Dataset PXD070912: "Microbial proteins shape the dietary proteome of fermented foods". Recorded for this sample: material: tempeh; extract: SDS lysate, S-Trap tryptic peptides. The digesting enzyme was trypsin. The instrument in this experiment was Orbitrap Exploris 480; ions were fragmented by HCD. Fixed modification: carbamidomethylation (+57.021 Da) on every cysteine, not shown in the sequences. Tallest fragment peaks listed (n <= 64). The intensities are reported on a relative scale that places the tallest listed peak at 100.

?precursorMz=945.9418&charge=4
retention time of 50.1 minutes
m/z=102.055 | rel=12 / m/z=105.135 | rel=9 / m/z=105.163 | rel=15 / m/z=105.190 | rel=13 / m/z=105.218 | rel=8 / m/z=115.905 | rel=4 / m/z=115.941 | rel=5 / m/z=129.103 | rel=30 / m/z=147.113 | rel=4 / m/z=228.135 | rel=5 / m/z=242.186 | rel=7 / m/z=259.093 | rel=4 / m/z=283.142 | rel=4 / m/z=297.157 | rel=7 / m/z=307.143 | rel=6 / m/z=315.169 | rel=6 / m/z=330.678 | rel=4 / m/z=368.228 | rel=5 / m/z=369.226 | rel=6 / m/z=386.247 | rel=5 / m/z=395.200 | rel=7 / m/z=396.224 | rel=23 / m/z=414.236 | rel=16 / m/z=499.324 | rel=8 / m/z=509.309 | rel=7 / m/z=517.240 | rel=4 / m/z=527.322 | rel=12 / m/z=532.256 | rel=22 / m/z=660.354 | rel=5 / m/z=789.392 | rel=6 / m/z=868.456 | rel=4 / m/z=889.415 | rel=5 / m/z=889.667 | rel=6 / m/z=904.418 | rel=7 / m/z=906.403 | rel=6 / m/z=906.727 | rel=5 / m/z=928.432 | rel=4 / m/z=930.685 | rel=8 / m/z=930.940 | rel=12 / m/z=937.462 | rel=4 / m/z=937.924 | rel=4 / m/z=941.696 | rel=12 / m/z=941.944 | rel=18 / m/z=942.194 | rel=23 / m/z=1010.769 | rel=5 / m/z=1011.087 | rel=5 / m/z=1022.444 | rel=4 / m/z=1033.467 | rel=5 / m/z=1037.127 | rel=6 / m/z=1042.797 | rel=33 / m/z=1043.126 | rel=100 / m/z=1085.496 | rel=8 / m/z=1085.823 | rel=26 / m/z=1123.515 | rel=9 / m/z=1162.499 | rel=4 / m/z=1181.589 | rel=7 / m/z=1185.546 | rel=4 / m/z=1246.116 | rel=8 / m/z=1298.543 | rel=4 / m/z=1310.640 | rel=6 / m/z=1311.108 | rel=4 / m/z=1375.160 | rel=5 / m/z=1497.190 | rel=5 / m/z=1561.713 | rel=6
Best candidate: none found
Observed mass: 3779.738 Da